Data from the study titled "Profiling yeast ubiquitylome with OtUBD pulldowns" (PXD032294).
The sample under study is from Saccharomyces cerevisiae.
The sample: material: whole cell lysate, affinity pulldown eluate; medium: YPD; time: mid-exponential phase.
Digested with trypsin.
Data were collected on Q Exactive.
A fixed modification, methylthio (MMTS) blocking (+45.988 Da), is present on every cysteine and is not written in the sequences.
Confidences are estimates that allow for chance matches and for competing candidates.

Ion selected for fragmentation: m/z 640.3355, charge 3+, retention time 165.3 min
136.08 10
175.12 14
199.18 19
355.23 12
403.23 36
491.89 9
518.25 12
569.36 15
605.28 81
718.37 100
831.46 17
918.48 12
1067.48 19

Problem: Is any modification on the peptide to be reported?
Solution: No, there is none to report.

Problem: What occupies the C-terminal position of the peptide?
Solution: R (arginine).

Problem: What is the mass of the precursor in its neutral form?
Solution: The expression (m/z − 1.00728) × 3 evaluates to 1917.985 Da.

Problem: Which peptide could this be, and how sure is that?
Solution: LIQLTPSVCSIISDVER (confidence 99%)

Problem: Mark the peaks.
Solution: 175.12 y1, 403.23 y3, 518.25 y4, 605.28 y5, 718.37 y6, 831.46 y7, 918.48 y8, 1067.48 y9, 355.23 b3, 569.36 b5, 199.18 a2

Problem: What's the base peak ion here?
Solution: m/z 718.37 is labelled y6, which refers to the last 6 residues (ISDVER), charge 1+.